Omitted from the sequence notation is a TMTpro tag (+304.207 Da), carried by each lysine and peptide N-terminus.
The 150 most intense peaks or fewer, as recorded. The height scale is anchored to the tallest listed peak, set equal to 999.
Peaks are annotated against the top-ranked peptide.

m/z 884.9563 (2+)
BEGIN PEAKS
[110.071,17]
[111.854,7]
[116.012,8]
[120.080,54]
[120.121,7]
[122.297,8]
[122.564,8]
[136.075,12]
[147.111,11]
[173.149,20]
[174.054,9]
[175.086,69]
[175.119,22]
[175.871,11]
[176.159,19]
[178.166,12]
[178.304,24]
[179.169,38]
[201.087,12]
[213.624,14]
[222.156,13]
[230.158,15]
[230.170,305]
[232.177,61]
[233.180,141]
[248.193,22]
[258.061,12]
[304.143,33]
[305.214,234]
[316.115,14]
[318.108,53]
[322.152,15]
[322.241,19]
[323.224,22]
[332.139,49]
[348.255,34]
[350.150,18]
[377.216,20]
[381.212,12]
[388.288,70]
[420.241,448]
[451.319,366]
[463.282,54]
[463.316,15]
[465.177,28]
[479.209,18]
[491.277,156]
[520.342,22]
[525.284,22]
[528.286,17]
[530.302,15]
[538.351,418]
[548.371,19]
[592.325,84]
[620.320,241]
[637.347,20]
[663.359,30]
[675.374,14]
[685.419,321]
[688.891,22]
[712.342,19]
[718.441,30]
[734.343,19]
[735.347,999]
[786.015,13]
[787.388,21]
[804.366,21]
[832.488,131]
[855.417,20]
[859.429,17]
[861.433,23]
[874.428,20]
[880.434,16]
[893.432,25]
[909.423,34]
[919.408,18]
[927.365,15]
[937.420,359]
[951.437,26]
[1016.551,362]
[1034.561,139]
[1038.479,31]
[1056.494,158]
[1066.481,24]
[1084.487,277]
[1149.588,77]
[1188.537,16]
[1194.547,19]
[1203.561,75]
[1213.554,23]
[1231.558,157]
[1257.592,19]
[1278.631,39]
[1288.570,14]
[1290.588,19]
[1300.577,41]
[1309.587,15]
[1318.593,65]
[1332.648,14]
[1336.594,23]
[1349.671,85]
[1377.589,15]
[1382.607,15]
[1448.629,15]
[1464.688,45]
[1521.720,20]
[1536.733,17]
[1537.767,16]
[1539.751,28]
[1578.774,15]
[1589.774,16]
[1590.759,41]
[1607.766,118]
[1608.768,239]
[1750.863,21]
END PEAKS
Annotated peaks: 451.319 -> y1 +K, 538.351 -> y2 +S, 685.419 -> y3 +F, 832.488 -> y4 +F, 1034.561 -> y5 +W[+15.9949], 1149.588 -> y6 +D, 1278.631 -> y7 +E, 1349.671 -> y8 +A, 420.241 -> b1 +D, 491.277 -> b2 +A, 620.320 -> b3 +E, 735.347 -> b4 +D, 937.420 -> b5 +W[+15.9949], 1084.487 -> b6 +F, 1231.558 -> b7 +F, 1318.593 -> b8 +S, 520.342 -> y2-H2O, 1016.551 -> y5-H2O, 1332.648 -> y8-NH3, 919.408 -> b5-H2O, 1066.481 -> b6-H2O, 1213.554 -> b7-H2O, 1300.577 -> b8-H2O, 463.282 -> a2, 592.325 -> a3, 909.423 -> a5, 1056.494 -> a6, 1203.561 -> a7, 1290.588 -> a8, 201.087 -> int(AE), 316.115 -> int(AED), 318.108 -> int(DW[+15.9949]), 350.150 -> int(W[+15.9949]F), 465.177 -> int(DW[+15.9949]F), 120.080 -> F immonium, 305.214 -> tag ion
Ranking:
* DAEDW[+15.9949]FFSK | good, 90%
Chemical formula: C70[13C]14H119N13[15N]4O24
Theoretical neutral mass: 1767.8965 Da
Mass error: +0.9 ppm
Explained intensity: 70%
Observed mass: 1767.898 Da

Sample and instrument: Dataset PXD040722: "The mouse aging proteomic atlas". The sample is from Mus musculus. Experimental condition: strain: C57BL/6J; genotype: wild type; mixed in run: ages 6, 15, 24 and 30 months. Protease used: trypsin. Recorded on Orbitrap Fusion Lumos.